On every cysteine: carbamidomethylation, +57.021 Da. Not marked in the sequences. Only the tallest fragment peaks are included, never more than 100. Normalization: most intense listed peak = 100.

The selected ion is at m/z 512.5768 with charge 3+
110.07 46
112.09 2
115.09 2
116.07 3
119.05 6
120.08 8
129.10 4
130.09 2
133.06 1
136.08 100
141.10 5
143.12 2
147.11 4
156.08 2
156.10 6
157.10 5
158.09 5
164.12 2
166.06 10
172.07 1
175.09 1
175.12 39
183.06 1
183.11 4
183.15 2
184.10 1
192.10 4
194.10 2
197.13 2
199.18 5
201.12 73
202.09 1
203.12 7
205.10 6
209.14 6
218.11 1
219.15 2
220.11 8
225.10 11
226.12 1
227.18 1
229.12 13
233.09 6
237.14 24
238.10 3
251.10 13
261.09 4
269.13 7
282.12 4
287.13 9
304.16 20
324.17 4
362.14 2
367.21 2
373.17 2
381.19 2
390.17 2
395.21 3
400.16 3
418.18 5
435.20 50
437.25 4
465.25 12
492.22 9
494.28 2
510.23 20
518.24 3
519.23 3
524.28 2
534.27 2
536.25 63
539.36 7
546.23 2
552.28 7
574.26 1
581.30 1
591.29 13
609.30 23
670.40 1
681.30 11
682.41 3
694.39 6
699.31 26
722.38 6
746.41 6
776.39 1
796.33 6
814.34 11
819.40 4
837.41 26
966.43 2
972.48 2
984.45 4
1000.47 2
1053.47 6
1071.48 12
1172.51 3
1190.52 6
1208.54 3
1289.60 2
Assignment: DIVHSGLDYTMER [0.99]
PTMs: none; Calculated mass: 1534.7086 Da
Peak annotations:
m/z 110.07: imm. H
m/z 112.09: imm. R-NH3
m/z 136.08: imm. Y
m/z 158.09: y1-NH3+
m/z 175.12: y1+
m/z 201.12: a2+
m/z 205.10: int. TM-CO
m/z 209.14: int. VH-CO
m/z 218.11: y3++
m/z 225.10: int. HS
m/z 229.12: b2+
m/z 233.09: int. TM
m/z 237.14: int. VH
m/z 261.09: int. ME
m/z 282.12: int. HSG
m/z 287.13: y2-NH3+
m/z 304.16: y2+
m/z 324.17: int. VHS
m/z 362.14: int. TME
m/z 373.17: int. SGLD
m/z 381.19: int. VHSG
m/z 395.21: int. HSGL
m/z 418.18: y3-NH3+
m/z 435.20: y3+
m/z 437.25: a4+
m/z 465.25: b4+
m/z 518.24: y4-H2O+
m/z 519.23: y4-NH3+
m/z 524.28: a5+
m/z 534.27: b5-H2O+
m/z 536.25: y4+
m/z 552.28: b5+
m/z 581.30: a6+
m/z 591.29: b6-H2O+
m/z 609.30: b6+
m/z 681.30: b12++
m/z 694.39: a7+
m/z 699.31: y5+
m/z 722.38: b7+
m/z 796.33: y6-H2O+
m/z 814.34: y6+
m/z 819.40: b8-H2O+
m/z 837.41: b8+
m/z 966.43: y8-H2O+
m/z 972.48: a9+
m/z 984.45: y8+
m/z 1000.47: b9+
m/z 1053.47: y9-H2O+
m/z 1071.48: y9+
m/z 1190.52: y10-H2O+
m/z 1208.54: y10+
m/z 1289.60: y11-H2O+

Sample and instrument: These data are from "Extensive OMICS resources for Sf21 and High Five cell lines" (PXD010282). Species listed for the study: Spodoptera frugiperda and Trichoplusia ni. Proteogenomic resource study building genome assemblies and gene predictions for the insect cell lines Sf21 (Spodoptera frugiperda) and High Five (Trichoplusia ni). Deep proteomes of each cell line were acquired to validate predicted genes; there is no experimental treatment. Sample details: strain: Sf21; material: cells; extract: tryptic peptides, high pH reversed-phase prefractionated; method: MaxQuant Andromeda peak list, HCD FTMS. The proteins were cleaved with trypsin. Multiply charged fragments may be listed at their singly charged m/z, since the data were charge-deconvoluted.